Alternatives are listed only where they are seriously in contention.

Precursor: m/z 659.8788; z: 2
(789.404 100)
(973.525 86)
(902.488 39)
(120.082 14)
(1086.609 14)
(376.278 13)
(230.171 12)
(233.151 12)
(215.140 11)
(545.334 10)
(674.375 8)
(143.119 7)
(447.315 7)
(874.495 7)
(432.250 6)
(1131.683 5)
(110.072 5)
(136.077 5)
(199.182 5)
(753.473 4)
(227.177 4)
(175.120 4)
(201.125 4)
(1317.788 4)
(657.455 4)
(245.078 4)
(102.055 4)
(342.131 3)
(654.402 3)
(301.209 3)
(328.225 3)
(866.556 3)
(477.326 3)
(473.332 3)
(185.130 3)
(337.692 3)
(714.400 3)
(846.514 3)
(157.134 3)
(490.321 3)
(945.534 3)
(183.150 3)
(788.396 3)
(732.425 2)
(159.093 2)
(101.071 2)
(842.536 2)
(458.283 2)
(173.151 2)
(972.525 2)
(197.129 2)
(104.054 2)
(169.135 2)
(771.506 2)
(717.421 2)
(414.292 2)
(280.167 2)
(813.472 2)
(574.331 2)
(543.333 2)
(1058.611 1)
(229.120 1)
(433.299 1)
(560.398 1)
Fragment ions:
233.151,y2 +LT
301.209,b1 +(+229.16)-A
432.250,b2 +M
545.334,b3 +L
674.375,b4 +E
789.404,b5 +D
902.488,b6 +I
973.525,b7 +A
1086.609,b8 +I
102.055,y1-H2O
215.140,y2-H2O
328.225,y3-H2O
874.495,a6
945.534,a7
1058.611,a8
157.134,internal IA-CO
185.130,internal IA
199.182,internal IL-CO
201.125,internal DI-CO
227.177,internal IL
229.120,internal DI
245.078,internal ED
104.054,imm(M)
230.171,tag ion
Putative peptide: (+229.16)-AMLEDIAILT
Match probability: 0.99
Modified residues: a TMT 6/10/11-plex tag on the N-terminus | Molecular formula: C56[13C]4H104N11[15N]O18S | Theoretical neutral mass: 1317.7417 Da | Error: +1.0 ppm | Explained intensity: 71% | Backbone bonds with an ion: 8 of 9 | Species: Cupriavidus necator | Peptide ends: one end was not made by the enzyme | Stretches of unproven order: L9-T10

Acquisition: The sample material stems from Cupriavidus necator H16. The sample: strain: H16; material: cells. The protein sample was treated with trypsin for digestion. Acquisition instrument: Q Exactive. These are deconvoluted peaks, so an ion of higher charge, the precursor included, can appear at its 1+ m/z.